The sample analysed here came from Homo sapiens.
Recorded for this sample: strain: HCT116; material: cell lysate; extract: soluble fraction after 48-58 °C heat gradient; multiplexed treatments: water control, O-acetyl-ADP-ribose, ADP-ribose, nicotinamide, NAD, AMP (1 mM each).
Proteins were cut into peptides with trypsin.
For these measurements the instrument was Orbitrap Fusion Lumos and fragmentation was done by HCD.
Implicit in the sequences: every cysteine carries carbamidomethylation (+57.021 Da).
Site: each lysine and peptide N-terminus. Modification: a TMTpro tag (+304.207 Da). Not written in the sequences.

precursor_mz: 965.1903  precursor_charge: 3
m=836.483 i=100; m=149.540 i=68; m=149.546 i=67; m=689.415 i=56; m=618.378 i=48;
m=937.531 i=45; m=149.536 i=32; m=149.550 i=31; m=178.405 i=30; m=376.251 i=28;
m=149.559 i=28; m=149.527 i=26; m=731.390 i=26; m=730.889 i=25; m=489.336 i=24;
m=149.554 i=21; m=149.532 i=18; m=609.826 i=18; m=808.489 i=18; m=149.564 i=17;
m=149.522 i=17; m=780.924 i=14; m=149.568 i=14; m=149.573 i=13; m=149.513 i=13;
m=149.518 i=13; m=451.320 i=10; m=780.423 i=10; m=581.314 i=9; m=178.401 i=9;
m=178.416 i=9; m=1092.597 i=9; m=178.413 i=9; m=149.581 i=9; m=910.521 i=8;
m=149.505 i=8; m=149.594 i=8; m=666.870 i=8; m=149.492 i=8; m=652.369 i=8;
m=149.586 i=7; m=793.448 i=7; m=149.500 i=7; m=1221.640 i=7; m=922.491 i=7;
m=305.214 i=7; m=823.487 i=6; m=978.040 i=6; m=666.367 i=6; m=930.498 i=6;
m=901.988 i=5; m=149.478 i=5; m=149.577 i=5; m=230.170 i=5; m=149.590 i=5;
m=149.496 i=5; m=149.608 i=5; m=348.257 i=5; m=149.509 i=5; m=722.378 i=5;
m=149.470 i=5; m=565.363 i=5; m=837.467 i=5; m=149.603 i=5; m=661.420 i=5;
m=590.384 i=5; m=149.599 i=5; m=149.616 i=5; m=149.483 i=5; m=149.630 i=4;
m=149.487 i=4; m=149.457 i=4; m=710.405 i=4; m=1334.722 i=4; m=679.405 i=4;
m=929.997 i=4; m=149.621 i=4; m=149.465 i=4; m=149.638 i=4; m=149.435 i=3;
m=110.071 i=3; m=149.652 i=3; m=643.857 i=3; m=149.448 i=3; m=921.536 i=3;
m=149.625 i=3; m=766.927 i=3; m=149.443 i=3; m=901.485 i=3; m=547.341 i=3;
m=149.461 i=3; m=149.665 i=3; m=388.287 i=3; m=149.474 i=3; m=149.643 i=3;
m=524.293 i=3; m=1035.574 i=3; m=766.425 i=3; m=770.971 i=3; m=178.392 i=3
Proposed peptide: ELYLSHNGIEVIEGLENNNK
Confidence: 90%
Other contenders: none in contention
Calculated mass: 2892.5478 Da
Precursor mass error: +0.4 ppm
Intensity explained: 19%
Cleavages seen: 18 of 19
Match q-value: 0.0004
Taxon: Homo sapiens
Order not shown by the fragments: E1-L2
Explained peaks: 110.071: immonium H, 305.214: intact tag, 451.320: y1, 524.293: b6++, 547.341: b2, 565.363: y2, 581.314: b7++, 609.826: b8++, 666.367: b9++, 666.870: b9++ isotope, 679.405: y3, 710.405: b3, 722.378: b10-NH3++, 730.889: b10++, 731.390: b10++ isotope, 780.423: b11++, 780.924: b11++ isotope, 793.448: y4, 823.487: b4, 901.485: b13++, 901.988: b13++ isotope, 910.521: b5, 922.491: y5, 929.997: b14++, 930.498: b14++ isotope, 1035.574: y6, 1092.597: y7, 1221.640: y8, 1334.722: y9